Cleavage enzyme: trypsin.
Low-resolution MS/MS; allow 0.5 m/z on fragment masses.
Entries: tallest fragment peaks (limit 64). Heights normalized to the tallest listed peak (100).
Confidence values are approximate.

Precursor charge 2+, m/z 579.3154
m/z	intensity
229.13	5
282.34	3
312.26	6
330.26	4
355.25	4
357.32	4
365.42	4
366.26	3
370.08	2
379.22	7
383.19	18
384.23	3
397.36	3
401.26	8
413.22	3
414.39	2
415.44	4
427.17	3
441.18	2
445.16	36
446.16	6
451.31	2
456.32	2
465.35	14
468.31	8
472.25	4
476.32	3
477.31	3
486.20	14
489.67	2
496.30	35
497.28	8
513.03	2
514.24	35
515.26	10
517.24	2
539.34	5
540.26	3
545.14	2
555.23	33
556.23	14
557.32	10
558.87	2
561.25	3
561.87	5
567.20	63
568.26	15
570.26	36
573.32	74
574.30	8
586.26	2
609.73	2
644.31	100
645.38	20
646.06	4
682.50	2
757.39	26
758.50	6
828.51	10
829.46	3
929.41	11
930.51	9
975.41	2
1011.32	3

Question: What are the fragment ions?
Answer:
229.13  b2
312.26  b3-H2O
330.26  b3
379.22  y3
383.19  b4-H2O
384.23  b4-H2O isotope
401.26  b4
465.35  y9++
476.32  y4
486.20  a5
496.30  b5-H2O
497.28  b5-H2O isotope
514.24  b5
515.26  b5 isotope
570.26  precursor-H2O++
573.32  y5
574.30  y5 isotope
644.31  y6
645.38  y6 isotope
757.39  y7
758.50  y7 isotope
828.51  y8
829.46  y8 isotope
929.41  y9

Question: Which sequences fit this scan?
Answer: EVTALAPPTMK
Estimated confidence: very high
Next best: nothing close